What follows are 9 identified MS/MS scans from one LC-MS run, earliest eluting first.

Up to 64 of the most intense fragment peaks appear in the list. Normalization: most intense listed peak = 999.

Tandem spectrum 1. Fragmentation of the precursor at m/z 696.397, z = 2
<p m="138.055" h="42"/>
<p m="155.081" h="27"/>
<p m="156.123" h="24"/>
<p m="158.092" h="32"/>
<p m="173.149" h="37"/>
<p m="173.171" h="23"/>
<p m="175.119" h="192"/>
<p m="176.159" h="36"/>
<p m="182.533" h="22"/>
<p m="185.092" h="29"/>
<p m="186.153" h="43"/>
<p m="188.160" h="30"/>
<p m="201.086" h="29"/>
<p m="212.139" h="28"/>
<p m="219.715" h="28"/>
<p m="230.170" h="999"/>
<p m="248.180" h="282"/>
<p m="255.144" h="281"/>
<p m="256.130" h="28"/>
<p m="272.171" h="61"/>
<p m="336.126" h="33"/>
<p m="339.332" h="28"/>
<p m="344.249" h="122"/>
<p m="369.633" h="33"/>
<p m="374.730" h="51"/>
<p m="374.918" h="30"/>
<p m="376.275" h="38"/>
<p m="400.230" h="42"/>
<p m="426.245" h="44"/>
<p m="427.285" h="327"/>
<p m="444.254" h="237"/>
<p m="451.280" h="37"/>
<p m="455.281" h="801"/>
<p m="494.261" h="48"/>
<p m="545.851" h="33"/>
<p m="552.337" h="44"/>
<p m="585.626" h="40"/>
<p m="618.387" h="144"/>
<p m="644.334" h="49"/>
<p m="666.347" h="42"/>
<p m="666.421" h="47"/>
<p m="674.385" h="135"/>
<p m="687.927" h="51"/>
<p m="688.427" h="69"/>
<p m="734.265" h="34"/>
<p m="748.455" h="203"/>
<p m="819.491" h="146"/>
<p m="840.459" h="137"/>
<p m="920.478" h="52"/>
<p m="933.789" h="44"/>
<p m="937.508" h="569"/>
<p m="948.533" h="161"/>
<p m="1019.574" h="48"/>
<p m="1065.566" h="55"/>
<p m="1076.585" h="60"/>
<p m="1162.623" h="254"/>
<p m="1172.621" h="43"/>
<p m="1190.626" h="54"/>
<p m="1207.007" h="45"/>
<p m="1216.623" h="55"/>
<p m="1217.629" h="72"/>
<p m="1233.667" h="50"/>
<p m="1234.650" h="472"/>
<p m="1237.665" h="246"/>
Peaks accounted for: {"y1-17": 158.09, "y1": 175.12, "int AE": 201.09, "cleaved tag": 230.17, "y2-17": 255.14, "y2": 272.17, "y4-18": 426.25, "a2": 427.29, "y4": 444.25, "b2": 455.28, "int PPVAE": 494.26, "b3": 552.34, "y6": 644.33, "b5": 748.46, "b6": 819.49, "y8": 840.46, "y9-17": 920.48, "y9": 937.51, "b7": 948.53, "b8": 1019.57, "y10": 1065.57}
Match: [+229.1629]-PQPPVAEATPR
Reliability: 0.99
Mods: a TMT 6/10/11-plex tag on the N-terminus | Molecular formula: C59[13C]4H103N16[15N]O18 | Monoisotopic mass: 1390.7772 Da | Backbone bonds with an ion: 9 of 10 | From protein: Septin-9 (SEPTIN9, Q9UHD8)

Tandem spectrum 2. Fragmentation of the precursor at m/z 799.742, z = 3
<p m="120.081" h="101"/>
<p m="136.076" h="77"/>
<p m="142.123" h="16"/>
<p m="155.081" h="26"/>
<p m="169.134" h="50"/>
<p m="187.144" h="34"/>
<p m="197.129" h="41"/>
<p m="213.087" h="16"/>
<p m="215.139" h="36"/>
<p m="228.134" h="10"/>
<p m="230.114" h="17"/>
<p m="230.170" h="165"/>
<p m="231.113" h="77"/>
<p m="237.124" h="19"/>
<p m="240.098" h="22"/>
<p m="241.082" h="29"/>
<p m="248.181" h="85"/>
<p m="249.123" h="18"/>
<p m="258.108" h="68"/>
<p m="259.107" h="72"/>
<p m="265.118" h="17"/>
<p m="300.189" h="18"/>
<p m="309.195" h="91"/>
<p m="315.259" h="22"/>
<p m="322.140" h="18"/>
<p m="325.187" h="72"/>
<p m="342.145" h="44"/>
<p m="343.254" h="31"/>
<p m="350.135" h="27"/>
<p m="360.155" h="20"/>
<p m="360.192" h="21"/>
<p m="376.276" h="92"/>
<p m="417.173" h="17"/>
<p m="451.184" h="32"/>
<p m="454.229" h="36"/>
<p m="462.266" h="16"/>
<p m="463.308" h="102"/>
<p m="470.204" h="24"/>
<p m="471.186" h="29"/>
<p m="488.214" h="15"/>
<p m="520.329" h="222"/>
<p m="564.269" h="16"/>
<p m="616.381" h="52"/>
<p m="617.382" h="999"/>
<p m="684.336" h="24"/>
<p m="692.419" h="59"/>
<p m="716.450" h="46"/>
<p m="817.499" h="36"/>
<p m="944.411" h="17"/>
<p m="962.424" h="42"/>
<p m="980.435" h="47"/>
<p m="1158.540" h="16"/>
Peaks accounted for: {"imm. F": 120.08, "imm. Y": 136.08, "int PG": 155.08, "a2": 187.14, "b2-18": 197.13, "b2": 215.14, "int VQ": 228.13, "int QE-28": 230.11, "cleaved tag": 230.17, "int FT-18": 231.11, "int TY-28": 237.12, "int QE-18": 240.10, "int FT": 249.12, "int QE": 258.11, "int TY": 265.12, "y4-18(2+)": 300.19, "y4(2+)": 309.20, "int TYG": 322.14, "int PVQ": 325.19, "int YGE": 350.14, "b3-18": 360.19, "y1": 376.28, "int TYGE": 451.18, "int PVQE": 454.23, "y2": 463.31, "y3": 520.33, "b5": 564.27, "y4": 617.38, "y5": 716.45, "y6": 817.50, "b10-18": 962.42, "b10": 980.44, "b12-18": 1158.54}
Match: ITYGETGGNSPVQEFTVPGSK[+229.1629]
Reliability: 0.90
Mods: a TMT 6/10/11-plex tag on K21 | Molecular formula: C103[13C]4H166N25[15N]O36 | Monoisotopic mass: 2396.2063 Da | Backbone bonds with an ion: 9 of 20 | From protein: Fibronectin (FN1, P02751)

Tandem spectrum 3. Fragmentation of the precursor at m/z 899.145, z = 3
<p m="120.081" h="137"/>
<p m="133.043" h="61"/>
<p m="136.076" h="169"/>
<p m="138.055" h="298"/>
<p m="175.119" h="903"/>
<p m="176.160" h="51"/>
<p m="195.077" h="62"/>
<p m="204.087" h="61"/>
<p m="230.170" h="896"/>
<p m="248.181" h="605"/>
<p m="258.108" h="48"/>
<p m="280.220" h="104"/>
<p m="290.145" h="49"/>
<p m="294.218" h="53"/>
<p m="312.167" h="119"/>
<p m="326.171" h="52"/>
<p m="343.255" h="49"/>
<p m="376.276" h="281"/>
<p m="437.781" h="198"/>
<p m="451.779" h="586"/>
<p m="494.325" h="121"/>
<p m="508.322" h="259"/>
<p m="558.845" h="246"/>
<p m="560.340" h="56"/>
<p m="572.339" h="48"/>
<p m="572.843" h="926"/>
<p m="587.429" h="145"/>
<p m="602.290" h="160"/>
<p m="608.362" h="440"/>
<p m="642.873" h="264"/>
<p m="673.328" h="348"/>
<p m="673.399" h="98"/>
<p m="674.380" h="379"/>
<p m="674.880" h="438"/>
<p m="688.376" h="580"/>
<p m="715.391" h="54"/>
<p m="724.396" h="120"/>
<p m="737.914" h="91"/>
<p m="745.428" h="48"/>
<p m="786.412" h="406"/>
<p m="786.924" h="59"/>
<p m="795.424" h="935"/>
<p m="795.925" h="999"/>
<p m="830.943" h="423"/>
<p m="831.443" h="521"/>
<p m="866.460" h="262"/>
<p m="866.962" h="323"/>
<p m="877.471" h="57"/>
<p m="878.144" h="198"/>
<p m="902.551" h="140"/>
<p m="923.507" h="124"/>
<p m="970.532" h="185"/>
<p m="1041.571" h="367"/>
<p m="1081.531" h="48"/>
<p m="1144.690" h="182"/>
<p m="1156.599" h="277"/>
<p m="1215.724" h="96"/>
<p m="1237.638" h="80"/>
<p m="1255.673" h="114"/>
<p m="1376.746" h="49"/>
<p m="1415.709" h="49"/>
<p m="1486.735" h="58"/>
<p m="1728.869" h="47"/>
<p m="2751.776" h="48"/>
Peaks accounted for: {"imm. C(cam)": 133.04, "y1": 175.12, "cleaved tag": 230.17, "int DAA": 258.11, "y2": 290.15, "b1(2+)": 294.22, "b3(2+)": 451.78, "b4(2+)": 508.32, "b5(2+)": 572.84, "b1": 587.43, "y11-17(2+)": 602.29, "b6(2+)": 608.36, "y6-64": 673.33, "b7(2+)": 688.38, "b8(2+)": 737.91, "b9-18(2+)": 786.41, "b9(2+)": 795.42, "b9(2+) M+1": 795.93, "b10(2+)": 830.94, "b10(2+) M+1": 831.44, "b11(2+)": 866.46, "b11(2+) M+1": 866.96, "p-64(3+)": 877.47, "b3": 902.55, "b13-18(2+)": 970.53, "y10-64": 1041.57, "y11-64": 1156.60, "b6": 1215.72, "y12-64": 1255.67, "y14-64": 1486.74, "y16-64": 1728.87}
Match: [+229.1629]-K[+229.1629]WELEAC[+57.0215]VDAALLATQM[+15.9949]DR as its M+1 isotope
Reliability: 0.90
Mods: a TMT 6/10/11-plex tag on the N-terminus, a TMT 6/10/11-plex tag on K1, carbamidomethylation on C7 and oxidation on M17 | Molecular formula: C111[13C]8H194N28[15N]2O36S2 | Monoisotopic mass: 2693.3923 Da | Backbone bonds with an ion: 12 of 18 | From protein: Mesothelin (MSLN, Q13421)

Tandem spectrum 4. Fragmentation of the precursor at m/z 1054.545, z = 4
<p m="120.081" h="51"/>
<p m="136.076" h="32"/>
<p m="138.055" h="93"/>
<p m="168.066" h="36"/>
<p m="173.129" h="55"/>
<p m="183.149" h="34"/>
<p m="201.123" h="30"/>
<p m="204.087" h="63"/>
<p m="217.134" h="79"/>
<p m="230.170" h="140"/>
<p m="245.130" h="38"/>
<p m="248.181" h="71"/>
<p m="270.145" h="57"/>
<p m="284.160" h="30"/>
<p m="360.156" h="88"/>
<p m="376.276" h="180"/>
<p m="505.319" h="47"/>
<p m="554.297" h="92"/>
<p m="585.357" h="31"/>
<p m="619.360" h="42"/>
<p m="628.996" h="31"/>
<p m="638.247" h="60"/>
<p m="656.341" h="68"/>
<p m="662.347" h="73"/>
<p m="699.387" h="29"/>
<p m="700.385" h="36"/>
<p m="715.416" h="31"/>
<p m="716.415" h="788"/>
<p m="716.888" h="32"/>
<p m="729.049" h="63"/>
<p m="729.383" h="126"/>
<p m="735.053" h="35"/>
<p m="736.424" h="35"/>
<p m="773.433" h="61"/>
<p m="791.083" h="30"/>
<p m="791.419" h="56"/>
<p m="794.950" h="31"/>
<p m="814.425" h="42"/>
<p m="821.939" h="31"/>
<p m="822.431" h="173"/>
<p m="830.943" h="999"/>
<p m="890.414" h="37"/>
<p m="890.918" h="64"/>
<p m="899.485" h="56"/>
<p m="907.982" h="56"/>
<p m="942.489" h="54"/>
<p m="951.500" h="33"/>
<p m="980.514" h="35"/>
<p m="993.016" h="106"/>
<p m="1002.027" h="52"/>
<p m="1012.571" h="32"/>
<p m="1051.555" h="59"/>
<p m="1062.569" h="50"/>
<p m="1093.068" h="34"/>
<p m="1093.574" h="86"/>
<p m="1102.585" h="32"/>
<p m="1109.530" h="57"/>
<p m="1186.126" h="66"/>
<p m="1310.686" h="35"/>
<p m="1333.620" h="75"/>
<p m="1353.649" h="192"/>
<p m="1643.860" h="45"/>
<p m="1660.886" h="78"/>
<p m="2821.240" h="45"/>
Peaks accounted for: {"imm. F": 120.08, "imm. Y": 136.08, "int TV-28": 173.13, "int TV": 201.12, "cleaved tag": 230.17, "int ML": 245.13, "int PFD": 360.16, "y1": 376.28, "y2": 505.32, "b12(3+)": 554.30, "y3": 619.36, "int PFDYD": 638.25, "y4-17": 699.39, "y4-17 M+1": 700.39, "y4": 716.42, "b10(2+)": 716.89, "b18(3+)": 735.05, "b11(2+)": 773.43, "y5-17": 814.43, "b12-18(2+)": 821.94, "b12-17(2+)": 822.43, "b12(2+)": 830.94, "b14(2+)": 907.98, "b15-18(2+)": 942.49, "b15(2+)": 951.50, "b16-18(2+)": 993.02, "b16(2+)": 1002.03, "b17(2+)": 1051.56, "b18-18(2+)": 1093.07, "b18-17(2+)": 1093.57, "y7": 1109.53, "b20-18(2+)": 1186.13, "y9": 1353.65, "b12-17": 1643.86, "b12": 1660.89}
Match: [+229.1629]-RYC[+57.0215]VRPNSGIIDPGSTVTVSVMLQPFDYDPNEK[+229.1629] as its M+2 isotope
Reliability: 0.90
Mods: a TMT 6/10/11-plex tag on the N-terminus, carbamidomethylation on C3 and a TMT 6/10/11-plex tag on K33 | Molecular formula: C180[13C]8H296N46[15N]2O57S2 | Monoisotopic mass: 4212.1389 Da | Backbone bonds with an ion: 14 of 32 | From protein: Vesicle-associated membrane protein-associated protein A (VAPA, Q9P0L0)

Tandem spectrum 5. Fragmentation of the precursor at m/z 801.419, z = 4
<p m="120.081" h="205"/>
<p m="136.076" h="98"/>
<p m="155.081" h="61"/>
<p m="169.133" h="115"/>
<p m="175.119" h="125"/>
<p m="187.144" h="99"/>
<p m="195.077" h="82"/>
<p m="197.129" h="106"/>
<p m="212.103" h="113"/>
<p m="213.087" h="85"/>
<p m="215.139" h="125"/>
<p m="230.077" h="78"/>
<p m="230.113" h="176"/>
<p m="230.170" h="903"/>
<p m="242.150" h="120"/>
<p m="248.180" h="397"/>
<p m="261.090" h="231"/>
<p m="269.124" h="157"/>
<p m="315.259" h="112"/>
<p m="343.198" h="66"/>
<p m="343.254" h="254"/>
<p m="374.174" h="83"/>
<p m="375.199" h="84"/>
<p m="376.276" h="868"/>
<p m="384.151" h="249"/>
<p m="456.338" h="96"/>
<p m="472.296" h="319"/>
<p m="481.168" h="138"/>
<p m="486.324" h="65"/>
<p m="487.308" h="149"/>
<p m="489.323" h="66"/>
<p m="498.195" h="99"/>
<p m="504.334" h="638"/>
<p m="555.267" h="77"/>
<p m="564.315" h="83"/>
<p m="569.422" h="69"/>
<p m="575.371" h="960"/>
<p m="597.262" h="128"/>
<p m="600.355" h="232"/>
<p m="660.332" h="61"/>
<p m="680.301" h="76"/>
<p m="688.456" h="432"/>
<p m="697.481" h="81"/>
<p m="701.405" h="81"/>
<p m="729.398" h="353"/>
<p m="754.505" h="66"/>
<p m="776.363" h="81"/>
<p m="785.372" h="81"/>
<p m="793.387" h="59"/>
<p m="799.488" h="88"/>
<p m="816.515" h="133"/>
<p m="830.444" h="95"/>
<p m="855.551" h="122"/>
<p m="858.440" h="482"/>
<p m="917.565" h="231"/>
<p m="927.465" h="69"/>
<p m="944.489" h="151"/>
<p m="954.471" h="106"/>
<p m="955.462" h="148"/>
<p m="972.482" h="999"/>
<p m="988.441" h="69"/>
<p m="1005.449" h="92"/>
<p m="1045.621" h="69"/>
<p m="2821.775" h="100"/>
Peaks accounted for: {"int PG": 155.08, "int TI-28": 187.14, "int TI-18": 197.13, "int NP": 212.10, "int TI": 215.14, "int ND": 230.08, "int QT": 230.11, "cleaved tag": 230.17, "int LQ": 242.15, "int ME": 261.09, "int NPG": 269.12, "a1": 315.26, "int LQT": 343.20, "b1": 343.25, "int IME": 374.17, "y1": 376.28, "int PGND": 384.15, "b2": 472.30, "y2-18": 486.32, "y2-17": 487.31, "int PGNDN": 498.20, "y2": 504.33, "y3": 575.37, "int PGNDNV": 597.26, "b3": 600.36, "y4": 688.46, "a4": 701.41, "b4": 729.40, "y5-17": 799.49, "y5": 816.52, "a5": 830.44, "b5": 858.44, "y6": 917.57, "a6": 944.49, "b6-18": 954.47, "b6-17": 955.46, "b6": 972.48, "y7": 1045.62}
Match: [+229.1629]-LEQEENPGNDNVTIMELQTQLAQK[+229.1629] as its M+2 isotope
Reliability: 0.90
Could also be: [+229.1629]-LEQEENPGN[+0.9840]DNVTIMELQTQLAQK[+229.1629] as its M+1 isotope (confidence 0.05)
Deamidation and a 13C precursor both add about 1 Da.
Mods: a TMT 6/10/11-plex tag on the N-terminus and a TMT 6/10/11-plex tag on K24 | Molecular formula: C130[13C]8H228N34[15N]2O48S | Monoisotopic mass: 3199.6437 Da | Backbone bonds with an ion: 13 of 23 | From protein: Golgin subfamily A member 4 (GOLGA4, Q13439)

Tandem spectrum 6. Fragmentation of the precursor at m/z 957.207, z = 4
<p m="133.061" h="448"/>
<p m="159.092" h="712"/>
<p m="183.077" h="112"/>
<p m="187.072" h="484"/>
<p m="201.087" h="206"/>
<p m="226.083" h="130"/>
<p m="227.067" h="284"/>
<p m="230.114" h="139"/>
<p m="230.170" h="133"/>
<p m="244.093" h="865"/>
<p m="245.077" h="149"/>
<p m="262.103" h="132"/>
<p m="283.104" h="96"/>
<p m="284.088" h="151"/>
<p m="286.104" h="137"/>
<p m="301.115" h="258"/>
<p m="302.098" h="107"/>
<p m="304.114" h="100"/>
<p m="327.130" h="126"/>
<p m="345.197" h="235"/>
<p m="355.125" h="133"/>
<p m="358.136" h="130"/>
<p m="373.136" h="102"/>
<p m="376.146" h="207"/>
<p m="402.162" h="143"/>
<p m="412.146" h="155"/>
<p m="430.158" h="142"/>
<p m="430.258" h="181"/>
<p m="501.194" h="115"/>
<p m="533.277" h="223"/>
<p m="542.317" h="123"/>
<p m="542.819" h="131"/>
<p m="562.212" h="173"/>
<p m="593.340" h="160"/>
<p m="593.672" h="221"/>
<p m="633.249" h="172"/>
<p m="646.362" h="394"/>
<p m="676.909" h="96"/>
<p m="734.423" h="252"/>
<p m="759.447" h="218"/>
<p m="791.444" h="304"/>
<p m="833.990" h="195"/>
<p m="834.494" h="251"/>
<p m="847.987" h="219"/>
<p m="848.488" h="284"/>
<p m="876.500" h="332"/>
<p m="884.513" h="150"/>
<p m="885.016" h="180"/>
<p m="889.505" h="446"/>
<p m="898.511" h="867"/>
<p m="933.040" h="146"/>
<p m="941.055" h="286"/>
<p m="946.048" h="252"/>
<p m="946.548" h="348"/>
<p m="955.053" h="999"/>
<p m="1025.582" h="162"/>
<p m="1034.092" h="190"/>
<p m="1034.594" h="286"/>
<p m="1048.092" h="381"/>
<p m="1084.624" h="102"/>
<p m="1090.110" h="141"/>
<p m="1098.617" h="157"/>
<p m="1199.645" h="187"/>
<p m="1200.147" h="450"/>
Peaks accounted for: {"y1": 133.06, "imm. W": 159.09, "cleaved tag": 230.17, "y2-18": 244.09, "y2-17": 245.08, "y2": 262.10, "int TSD-18": 286.10, "y3-18": 301.12, "y3-17": 302.10, "int TSD": 304.11, "b1": 345.20, "y4-18": 358.14, "int GDEA": 373.14, "y4": 376.15, "int DTQG": 402.16, "int QGDE": 430.16, "b3": 533.28, "y6": 562.21, "y7": 633.25, "b4": 646.36, "b5": 759.45}
Match: [+229.1629]-DSTLIM[+15.9949]QLLRDNLTLWTSDTQGDEAEAGEGGEN as its M+1 isotope
Reliability: 0.85
Mods: a TMT 6/10/11-plex tag on the N-terminus and oxidation on M6 | Molecular formula: C156[13C]4H255N42[15N]O63S | Monoisotopic mass: 3823.7897 Da | Backbone bonds with an ion: 9 of 32 | From protein: 14-3-3 protein zeta/delta (YWHAZ, P63104)

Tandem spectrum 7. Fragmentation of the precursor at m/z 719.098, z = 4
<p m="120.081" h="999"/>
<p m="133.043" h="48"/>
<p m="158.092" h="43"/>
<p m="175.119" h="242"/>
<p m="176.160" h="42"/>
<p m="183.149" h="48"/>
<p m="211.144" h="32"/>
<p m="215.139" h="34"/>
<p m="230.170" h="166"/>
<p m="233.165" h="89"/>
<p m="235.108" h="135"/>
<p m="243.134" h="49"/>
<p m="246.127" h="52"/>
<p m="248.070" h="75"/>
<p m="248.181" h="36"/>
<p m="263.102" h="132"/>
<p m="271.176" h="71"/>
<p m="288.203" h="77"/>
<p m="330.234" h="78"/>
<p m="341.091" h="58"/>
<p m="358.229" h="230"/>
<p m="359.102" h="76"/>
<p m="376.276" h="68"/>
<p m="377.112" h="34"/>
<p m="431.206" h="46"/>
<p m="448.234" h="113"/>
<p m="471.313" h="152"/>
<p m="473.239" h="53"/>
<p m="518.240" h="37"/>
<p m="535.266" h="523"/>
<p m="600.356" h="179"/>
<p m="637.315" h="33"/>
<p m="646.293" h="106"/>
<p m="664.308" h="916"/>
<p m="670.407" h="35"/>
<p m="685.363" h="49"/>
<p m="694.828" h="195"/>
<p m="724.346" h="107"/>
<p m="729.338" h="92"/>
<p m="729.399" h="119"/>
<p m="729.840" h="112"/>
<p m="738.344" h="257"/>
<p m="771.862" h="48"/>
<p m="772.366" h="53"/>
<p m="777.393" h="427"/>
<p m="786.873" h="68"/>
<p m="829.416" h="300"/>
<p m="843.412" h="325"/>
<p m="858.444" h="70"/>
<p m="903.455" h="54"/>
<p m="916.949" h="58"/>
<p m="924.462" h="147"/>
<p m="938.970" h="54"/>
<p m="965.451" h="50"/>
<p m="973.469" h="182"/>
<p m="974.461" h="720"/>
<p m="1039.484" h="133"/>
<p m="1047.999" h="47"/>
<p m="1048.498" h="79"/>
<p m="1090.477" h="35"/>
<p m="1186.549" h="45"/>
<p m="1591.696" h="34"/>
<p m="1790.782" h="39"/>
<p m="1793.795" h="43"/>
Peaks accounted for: {"imm. F": 120.08, "imm. C(cam)": 133.04, "y1-17": 158.09, "y1": 175.12, "int PL-28": 183.15, "int PL": 211.14, "int LE-28": 215.14, "cleaved tag": 230.17, "int FD-28": 235.11, "int LE": 243.13, "int SC[+57.0215]": 248.07, "int FD": 263.10, "y2-17": 271.18, "y2": 288.20, "a1": 330.23, "b1": 358.23, "int ESC[+57.0215]-18": 359.10, "int ESC[+57.0215]": 377.11, "y3-17": 431.21, "y3": 448.23, "b2": 471.31, "int PLFD": 473.24, "y4-17": 518.24, "y4": 535.27, "b3": 600.36, "b9(2+)": 637.32, "y5-18": 646.29, "y5": 664.31, "b10(2+)": 694.83, "b11-18(2+)": 729.34, "b4": 729.40, "b11-18(2+) M+1": 729.84, "b11(2+)": 738.34, "y6": 777.39, "b12(2+)": 786.87, "b13(2+)": 843.41, "b5": 858.44, "b14(2+)": 916.95, "y7": 924.46, "b15-18(2+)": 965.45, "b6": 973.47, "b15(2+)": 974.46, "y8": 1039.48, "b16(2+)": 1048.00, "b16(2+) M+1": 1048.50, "y9": 1186.55}
Match: [+229.1629]-QLEEEDGSRDSPLFDFIESC[+57.0215]LR as its M+2 isotope
Reliability: 0.99
Mods: a TMT 6/10/11-plex tag on the N-terminus and carbamidomethylation on C20 | Molecular formula: C120[13C]4H192N31[15N]O44S | Monoisotopic mass: 2870.3595 Da | Backbone bonds with an ion: 19 of 21 | From protein: Coatomer subunit gamma-1 (COPG1, Q9Y678)

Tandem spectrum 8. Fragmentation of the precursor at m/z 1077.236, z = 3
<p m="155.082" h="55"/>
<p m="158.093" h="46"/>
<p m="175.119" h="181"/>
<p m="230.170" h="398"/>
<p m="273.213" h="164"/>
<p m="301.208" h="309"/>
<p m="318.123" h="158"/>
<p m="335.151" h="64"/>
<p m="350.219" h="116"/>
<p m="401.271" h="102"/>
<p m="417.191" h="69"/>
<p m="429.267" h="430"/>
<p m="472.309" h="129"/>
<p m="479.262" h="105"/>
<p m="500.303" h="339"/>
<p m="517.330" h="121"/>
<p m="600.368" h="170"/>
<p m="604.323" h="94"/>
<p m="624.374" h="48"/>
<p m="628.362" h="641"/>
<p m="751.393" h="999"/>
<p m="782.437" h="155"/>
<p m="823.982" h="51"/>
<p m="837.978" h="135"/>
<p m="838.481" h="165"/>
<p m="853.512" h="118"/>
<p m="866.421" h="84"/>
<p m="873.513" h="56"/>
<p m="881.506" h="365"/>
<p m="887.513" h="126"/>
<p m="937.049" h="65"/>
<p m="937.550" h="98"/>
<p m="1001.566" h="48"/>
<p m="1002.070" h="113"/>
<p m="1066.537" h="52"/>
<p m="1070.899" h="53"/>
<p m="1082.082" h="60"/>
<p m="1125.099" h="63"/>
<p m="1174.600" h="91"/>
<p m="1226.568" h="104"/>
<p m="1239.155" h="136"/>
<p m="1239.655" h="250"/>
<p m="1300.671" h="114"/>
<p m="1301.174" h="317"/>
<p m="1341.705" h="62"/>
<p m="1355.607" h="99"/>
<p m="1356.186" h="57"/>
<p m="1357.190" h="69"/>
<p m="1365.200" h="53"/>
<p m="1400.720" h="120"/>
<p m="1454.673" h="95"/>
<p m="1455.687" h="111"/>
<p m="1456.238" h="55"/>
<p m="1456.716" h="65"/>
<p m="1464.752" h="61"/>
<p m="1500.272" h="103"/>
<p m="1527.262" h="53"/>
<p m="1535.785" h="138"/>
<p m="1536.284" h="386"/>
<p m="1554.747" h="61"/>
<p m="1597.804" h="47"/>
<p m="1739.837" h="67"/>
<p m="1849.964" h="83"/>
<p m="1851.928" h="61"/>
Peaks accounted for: {"int PG": 155.08, "y1-17": 158.09, "y1": 175.12, "cleaved tag": 230.17, "a1": 273.21, "b1": 301.21, "y2-17": 318.12, "y2": 335.15, "a2": 401.27, "y3-17": 417.19, "b2": 429.27, "a3": 472.31, "b3": 500.30, "a4": 600.37, "y5": 604.32, "b10(2+)": 624.37, "b4": 628.36, "y6": 751.39, "b6": 782.44, "b14(2+)": 837.98, "b14(2+) M+1": 838.48, "a7": 853.51, "y7": 866.42, "b7": 881.51, "b15(2+)": 887.51, "b16(2+)": 937.05, "b16(2+) M+1": 937.55, "b17(2+)": 1001.57, "b17(2+) M+1": 1002.07, "y9": 1066.54, "p-17(3+)": 1070.90, "b19(2+)": 1125.10, "y10": 1226.57, "b21(2+)": 1239.16, "b21(2+) M+1": 1239.66, "y23(2+)": 1300.67, "y23(2+) M+1": 1301.17, "y11": 1355.61, "y24-17(2+)": 1356.19, "y12": 1454.67, "y12 M+1": 1455.69}
Match: [+229.1629]-AQAQPGVPLRELGQVVEC[+57.0215]SLDFGLVC[+57.0215]R as its M+2 isotope
Reliability: 0.99
Mods: a TMT 6/10/11-plex tag on the N-terminus, carbamidomethylation on C18 and carbamidomethylation on C26 | Molecular formula: C137[13C]4H232N39[15N]O42S2 | Monoisotopic mass: 3226.6794 Da | Backbone bonds with an ion: 18 of 26 | From protein: Mucin-5B (MUC5B, Q9HC84)

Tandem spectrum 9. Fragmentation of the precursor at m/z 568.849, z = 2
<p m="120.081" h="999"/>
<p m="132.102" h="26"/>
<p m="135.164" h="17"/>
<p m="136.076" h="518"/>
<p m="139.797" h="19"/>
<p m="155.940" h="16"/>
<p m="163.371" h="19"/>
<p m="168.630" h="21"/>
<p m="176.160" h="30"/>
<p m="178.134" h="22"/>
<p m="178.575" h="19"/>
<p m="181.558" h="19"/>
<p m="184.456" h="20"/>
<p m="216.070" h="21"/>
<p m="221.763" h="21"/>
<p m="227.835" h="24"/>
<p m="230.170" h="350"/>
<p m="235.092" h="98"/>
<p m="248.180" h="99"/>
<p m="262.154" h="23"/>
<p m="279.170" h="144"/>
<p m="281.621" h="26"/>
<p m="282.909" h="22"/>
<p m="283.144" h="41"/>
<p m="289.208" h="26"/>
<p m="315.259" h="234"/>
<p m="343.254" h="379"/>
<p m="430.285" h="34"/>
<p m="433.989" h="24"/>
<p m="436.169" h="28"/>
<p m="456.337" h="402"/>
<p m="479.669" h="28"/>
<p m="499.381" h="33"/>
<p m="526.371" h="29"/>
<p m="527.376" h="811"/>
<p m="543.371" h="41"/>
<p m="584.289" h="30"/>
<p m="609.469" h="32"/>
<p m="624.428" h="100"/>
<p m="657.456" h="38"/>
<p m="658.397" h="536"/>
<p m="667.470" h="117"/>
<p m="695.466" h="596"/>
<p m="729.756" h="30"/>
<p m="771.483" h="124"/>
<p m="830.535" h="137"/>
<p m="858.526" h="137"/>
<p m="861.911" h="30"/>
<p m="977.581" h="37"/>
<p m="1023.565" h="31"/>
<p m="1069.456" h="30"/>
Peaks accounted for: {"imm. F": 120.08, "y1": 132.10, "imm. Y": 136.08, "cleaved tag": 230.17, "y2": 279.17, "a1": 315.26, "b1": 343.25, "b2": 456.34, "a3": 499.38, "b3": 527.38, "b4": 624.43, "a5": 667.47, "b5": 695.47, "a6": 830.54, "b6": 858.53}
Match: [+229.1629]-ILAPAYFI
Reliability: 0.90
Could also be: [+229.1629]-LLAPAYFL (confidence 0.05)
I/L variants: identical fragment masses.
Mods: a TMT 6/10/11-plex tag on the N-terminus | Molecular formula: C55[13C]4H90N9[15N]O12 | Monoisotopic mass: 1135.6844 Da | Backbone bonds with an ion: 7 of 7

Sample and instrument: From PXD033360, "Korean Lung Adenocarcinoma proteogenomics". Organism of origin: Homo sapiens. Conditions of this sample: material: lung tissue; clinical group: never-smoker lung adenocarcinoma without EGFR or ALK alteration; extract: tryptic peptides, high-pH reversed-phase fraction, global proteome; fraction: 4. Proteins were cut into peptides with trypsin. Which instrument and fragmentation? Q Exactive and HCD.